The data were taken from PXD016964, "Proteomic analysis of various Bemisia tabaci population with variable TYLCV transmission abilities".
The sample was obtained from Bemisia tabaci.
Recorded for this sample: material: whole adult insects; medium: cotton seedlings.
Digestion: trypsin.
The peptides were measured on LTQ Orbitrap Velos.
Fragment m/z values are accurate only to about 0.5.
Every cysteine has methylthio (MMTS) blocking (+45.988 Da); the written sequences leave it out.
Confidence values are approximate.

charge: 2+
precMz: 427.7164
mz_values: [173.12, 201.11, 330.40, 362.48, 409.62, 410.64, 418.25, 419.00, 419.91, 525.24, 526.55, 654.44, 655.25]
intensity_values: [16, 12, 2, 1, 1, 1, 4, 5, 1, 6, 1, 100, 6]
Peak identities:
654.44  y6
173.12  a2
201.11  b2
655.25  y6 isotope
525.24  y5
419.00  prec-H2O++
Peptide call: TVEYGASK (confidence 0.90)
Modifications: none
Chemical formula: C37H59N9O14
Monoisotopic mass: 853.4181 Da
Explained intensity: 92%
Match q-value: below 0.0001
Protein: Cuticular protein (BEMITA_LOCUS6404, A0A9P0A697)
Species: Bemisia tabaci
Precursor neutral mass: 853.418 Da
Residues the ladder does not order: T1-V2, Y4-K8